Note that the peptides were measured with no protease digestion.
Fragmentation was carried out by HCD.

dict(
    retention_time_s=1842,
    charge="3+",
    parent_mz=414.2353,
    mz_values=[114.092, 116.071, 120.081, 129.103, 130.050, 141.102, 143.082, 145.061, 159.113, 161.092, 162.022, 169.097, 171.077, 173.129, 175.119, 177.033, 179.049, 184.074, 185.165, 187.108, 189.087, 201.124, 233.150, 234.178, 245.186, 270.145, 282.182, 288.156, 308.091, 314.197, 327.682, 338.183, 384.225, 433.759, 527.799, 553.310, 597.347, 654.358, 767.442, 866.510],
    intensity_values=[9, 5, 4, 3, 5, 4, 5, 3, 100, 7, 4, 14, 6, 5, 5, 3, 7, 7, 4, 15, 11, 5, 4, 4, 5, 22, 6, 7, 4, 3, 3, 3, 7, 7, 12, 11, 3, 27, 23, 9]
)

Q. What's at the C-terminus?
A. Arginine, i.e. R.

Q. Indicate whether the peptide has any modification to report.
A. No reportable modification.

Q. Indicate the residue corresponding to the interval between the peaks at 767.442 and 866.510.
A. The distance between the peaks is 99.068, which fits the residue mass of valine (V), 99.068.

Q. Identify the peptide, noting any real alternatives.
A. SVSTVLTSKYR
Confidence in the match: 98%

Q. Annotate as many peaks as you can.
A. 159.11 = a2, 161.09 = int. ST-CO, 169.10 = b2-H2O, 171.08 = int. ST-H2O, 173.13 = int. TV-CO, 175.12 = y1, 187.11 = b2, 189.09 = int. ST, 201.12 = int. TV, 270.15 = int. VST-H2O, 288.16 = int. VST, 327.68 = y5 2+, 338.18 = y2, 384.23 = y6 2+, 433.76 = y7 2+, 527.80 = y9 2+, 553.31 = y4, 654.36 = y5, 767.44 = y6, 866.51 = y7

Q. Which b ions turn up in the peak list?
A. b2.

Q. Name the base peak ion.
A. The annotation at m/z 159.113 is a2, which stands for the first 2 residues (SV), charge 1+, minus CO.

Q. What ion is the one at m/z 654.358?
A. That peak, m/z 654.358, is y5: the last 5 residues (TSKYR), charge 1+.

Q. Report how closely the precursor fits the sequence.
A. Calc. m/z 414.2347, error +1.4 ppm.